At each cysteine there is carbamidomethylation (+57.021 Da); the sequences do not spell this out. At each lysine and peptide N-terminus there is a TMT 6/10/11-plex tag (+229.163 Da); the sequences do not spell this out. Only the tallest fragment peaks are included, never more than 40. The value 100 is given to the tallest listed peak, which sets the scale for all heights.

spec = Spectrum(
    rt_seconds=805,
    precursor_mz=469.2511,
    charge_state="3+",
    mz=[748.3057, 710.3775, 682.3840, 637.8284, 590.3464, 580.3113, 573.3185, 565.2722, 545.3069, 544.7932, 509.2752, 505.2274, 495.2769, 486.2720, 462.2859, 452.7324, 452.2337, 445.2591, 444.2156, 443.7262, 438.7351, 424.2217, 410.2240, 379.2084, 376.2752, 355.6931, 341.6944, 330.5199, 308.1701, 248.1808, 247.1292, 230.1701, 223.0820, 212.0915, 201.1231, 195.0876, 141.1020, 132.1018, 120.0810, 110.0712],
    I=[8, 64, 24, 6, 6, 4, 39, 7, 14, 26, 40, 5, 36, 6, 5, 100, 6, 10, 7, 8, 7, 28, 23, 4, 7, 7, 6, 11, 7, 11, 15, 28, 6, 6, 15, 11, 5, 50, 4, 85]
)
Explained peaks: 132.1018 = y1 +L | 247.1292 = y2 +D | 445.2591 = b2 +SQ | 573.3185 = b3 +Q | 710.3775 = b4 +H | 355.6931 = b4²⁺ | 424.2217 = b5²⁺ +H | 452.7324 = b6²⁺ +G | 509.2752 = b7²⁺ +L | 544.7932 = b8²⁺ +A | 580.3113 = b9²⁺ +A | 637.8284 = b10²⁺ +D | 443.7262 = b6-H2O²⁺ | 444.2156 = b6-NH3²⁺ | 682.3840 = a4 | 195.0876 = internal HG | 308.1701 = internal HGL | 379.2084 = internal HGLA | 110.0712 = H immonium | 230.1701 = cleaved tag
Putative peptide: SQQHHGLAADL
Conf.: 0.99
Modified residues: only the fixed ones
Monoisotopic mass: 1404.7313 Da
Mass error: +0.1 ppm
Intensity explained: 74%
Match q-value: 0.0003
Protein match: Retbindin (RTBDN, Q9BSG5)
Protein's organism: Homo sapiens
Residues the ladder does not order: S1-Q2

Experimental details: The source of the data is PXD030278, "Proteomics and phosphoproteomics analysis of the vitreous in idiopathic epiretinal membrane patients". The sample comes from Homo sapiens. Sample details: material: vitreous humor. Digestion: trypsin. Fragmentation was carried out by HCD, with Orbitrap Exploris 480 as the instrument.